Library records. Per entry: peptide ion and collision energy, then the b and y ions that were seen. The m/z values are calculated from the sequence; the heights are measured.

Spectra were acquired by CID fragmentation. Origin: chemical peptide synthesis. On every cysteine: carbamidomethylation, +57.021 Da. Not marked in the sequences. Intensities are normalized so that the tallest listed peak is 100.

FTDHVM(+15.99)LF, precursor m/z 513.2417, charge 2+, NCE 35
166.086|33 (y1+)
249.123|12 (b2+)
279.170|45 (y2+)
374.160|9 (b6++)
426.206|9 (y3+)
430.702|66 (b7++)
439.707|4 (y7++)
501.209|5 (b4+)
525.274|3 (y4+)
600.278|12 (b5+)
662.333|1 (y5+)
747.313|79 (b6+)
777.360|9 (y6+)
860.397|100 (b7+)
878.408|5 (y7+)

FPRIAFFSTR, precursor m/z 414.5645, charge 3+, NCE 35
175.119|4 (y1+)
182.103|2 (y3++)
245.128|2 (b2+)
255.637|35 (y4++)
257.660|2 (b4++)
276.167|13 (y2+)
293.179|22 (b5++)
329.171|18 (y5++)
363.199|100 (y3+)
364.690|17 (y6++)
366.713|44 (b6++)
401.230|2 (b3+)
440.247|28 (b7++)
483.763|4 (b8++)
499.283|16 (y8++)
510.267|78 (y4+)
514.314|6 (b4+)
547.809|45 (y9++)
585.351|44 (b5+)
657.336|15 (y5+)
732.419|40 (b6+)
879.488|2 (b7+)

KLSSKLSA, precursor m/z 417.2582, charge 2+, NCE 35
177.087|18 (y2+)
242.186|14 (b2+)
290.171|4 (y3+)
329.218|8 (b3+)
372.734|25 (b7++)
505.298|9 (y5+)
544.345|10 (b5+)
592.330|100 (y6+)
657.429|17 (b6+)
705.414|94 (y7+)
744.461|1 (b7+)

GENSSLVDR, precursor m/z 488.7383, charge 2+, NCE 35
175.119|11 (y1+)
187.071|37 (b2+)
290.146|56 (y2+)
301.114|15 (b3+)
338.685|1 (y6++)
388.146|37 (b4+)
389.214|89 (y3+)
395.706|62 (y7++)
460.228|6 (y8++)
475.178|21 (b5+)
502.298|71 (y4+)
588.262|31 (b6+)
589.330|87 (y5+)
676.362|50 (y6+)
687.331|25 (b7+)
790.405|100 (y7+)
802.358|9 (b8+)

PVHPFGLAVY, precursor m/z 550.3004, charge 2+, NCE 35
182.081|25 (y1+)
281.150|14 (y2+)
334.187|6 (b3+)
352.187|3 (y3+)
374.711|5 (b7++)
410.229|63 (b8++)
459.763|100 (b9++)
465.271|1 (y4+)
522.292|6 (y5+)
578.309|5 (b5+)
635.330|2 (b6+)
748.414|16 (b7+)
766.413|9 (y7+)
819.451|76 (b8+)
918.520|70 (b9+)

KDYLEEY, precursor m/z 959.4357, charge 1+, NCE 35
407.193|9 (b3+)
440.166|2 (y3+)
520.277|18 (b4+)
553.250|2 (y4+)
649.319|49 (b5+)
716.314|9 (y5+)
778.362|100 (b6+)
831.341|2 (y6+)

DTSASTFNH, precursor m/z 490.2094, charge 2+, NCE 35
156.077|2 (y1+)
217.082|40 (b2+)
270.120|10 (y2+)
303.138|5 (y5++)
304.114|9 (b3+)
338.656|10 (y6++)
375.151|23 (b4+)
382.172|28 (y7++)
417.188|25 (y3+)
432.696|13 (y8++)
462.183|22 (b5+)
518.236|31 (y4+)
563.231|13 (b6+)
605.268|87 (y5+)
676.305|39 (y6+)
710.299|3 (b7+)
763.337|100 (y7+)
824.342|1 (b8+)

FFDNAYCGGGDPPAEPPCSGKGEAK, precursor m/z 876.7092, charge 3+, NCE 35
404.214|1 (y4+)
410.171|1 (b3+)
467.227|2 (y9++)
515.753|40 (y10++)
532.309|2 (y5+)
580.274|2 (y11++)
589.330|2 (y6+)
595.251|4 (b5+)
615.793|1 (y12++)
664.319|4 (y13++)
676.362|2 (y7+)
712.846|100 (y14++)
758.314|5 (b6+)
770.359|4 (y15++)
798.870|3 (y16++)
827.380|8 (y17++)
836.393|4 (y8+)
855.891|14 (y18++)
918.345|3 (b7+)
933.446|3 (y9+)
935.907|20 (y19++)
975.367|2 (b8+)
1017.438|28 (y20++)
1030.499|10 (y10+)
1032.388|3 (b9+)
1052.957|5 (y21++)
1109.978|4 (y22++)
1141.468|1 (b22++)
1159.541|1 (y11+)
1167.492|20 (y23++)
1204.436|25 (b11+)
1205.989|5 (b23++)
1230.578|1 (y12+)
1241.026|2 (y24++)
1241.507|2 (b24++)
1424.684|6 (y14+)
1469.579|1 (b14+)
1598.622|8 (b15+)

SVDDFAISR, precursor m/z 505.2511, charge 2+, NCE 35
175.119|1 (y1+)
187.108|16 (b2+)
262.151|17 (y2+)
302.135|5 (b3+)
354.687|1 (y6++)
375.235|15 (y3+)
412.201|3 (y7++)
417.162|7 (b4+)
446.272|23 (y4+)
461.735|5 (y8++)
564.230|7 (b5+)
593.341|12 (y5+)
635.267|8 (b6+)
708.367|11 (y6+)
748.351|7 (b7+)
823.394|100 (y7+)
835.383|1 (b8+)

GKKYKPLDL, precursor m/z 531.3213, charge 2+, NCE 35
186.124|18 (b2+)
247.129|6 (y2+)
314.219|7 (b3+)
408.261|16 (b7++)
438.763|25 (y7++)
457.266|40 (y4+)
465.774|100 (b8++)
477.282|16 (b4+)
502.811|7 (y8++)
585.361|13 (y5+)
605.377|18 (b5+)
702.430|3 (b6+)
748.424|42 (y6+)
815.514|11 (b7+)
876.519|49 (y7+)
930.541|2 (b8+)

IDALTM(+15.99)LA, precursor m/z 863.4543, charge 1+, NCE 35
350.174|2 (y3+)
413.239|1 (b4+)
451.222|8 (y4+)
514.287|4 (b5+)
564.306|5 (y5+)
635.343|7 (y6+)
661.323|34 (b6+)
750.370|3 (y7+)
774.407|100 (b7+)

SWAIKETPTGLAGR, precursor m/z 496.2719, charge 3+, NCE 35
232.140|3 (y2+)
274.119|40 (b2+)
303.178|9 (y3+)
336.195|15 (y7++)
345.156|7 (b3+)
386.719|1 (y8++)
408.716|3 (b7++)
416.262|4 (y4+)
457.243|2 (b8++)
458.240|6 (b4+)
473.283|11 (y5+)
507.766|4 (b9++)
515.288|6 (y10++)
536.277|3 (b10++)
571.830|11 (y11++)
574.331|6 (y6+)
586.335|3 (b5+)
592.819|4 (b11++)
607.349|100 (y12++)
628.338|10 (b12++)
671.383|4 (y7+)
715.377|3 (b6+)
816.425|10 (b7+)
901.474|1 (y9+)